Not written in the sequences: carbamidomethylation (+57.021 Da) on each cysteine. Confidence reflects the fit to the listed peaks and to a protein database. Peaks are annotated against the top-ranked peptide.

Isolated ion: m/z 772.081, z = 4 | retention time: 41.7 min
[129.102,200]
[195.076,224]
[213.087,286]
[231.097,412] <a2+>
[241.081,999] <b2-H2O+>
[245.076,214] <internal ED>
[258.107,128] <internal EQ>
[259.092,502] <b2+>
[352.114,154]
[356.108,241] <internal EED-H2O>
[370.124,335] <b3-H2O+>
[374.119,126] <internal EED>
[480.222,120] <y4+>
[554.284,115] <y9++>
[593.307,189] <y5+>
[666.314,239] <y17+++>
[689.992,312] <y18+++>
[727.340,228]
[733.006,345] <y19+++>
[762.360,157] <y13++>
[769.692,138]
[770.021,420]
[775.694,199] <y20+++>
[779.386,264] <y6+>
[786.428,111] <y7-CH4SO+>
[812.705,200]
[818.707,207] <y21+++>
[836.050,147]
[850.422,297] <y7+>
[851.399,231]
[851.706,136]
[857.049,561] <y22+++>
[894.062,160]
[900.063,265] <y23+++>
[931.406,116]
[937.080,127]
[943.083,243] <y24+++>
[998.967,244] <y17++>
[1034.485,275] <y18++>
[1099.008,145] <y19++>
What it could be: {"EEEEDEQEASEEKASEEEKAWLM(ox)ASR": "99%"}
Modifications: oxidation on M23
Formula: C125H193N33O56S
Calculated monoisotopic mass: 3084.2990 Da
Matched intensity: 72%
Protein match: Protein Z-dependent protease inhibitor (SERPINA10, Q9UK55)
Organism: Homo sapiens
Precursor neutral mass: 3084.295 Da
Residues whose order the peaks leave open: S10-K13, A14-E17, E18-K19, M23-R26

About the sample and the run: The origin of the sample is Homo sapiens. The sample was digested using trypsin. Fragmentation | HCD.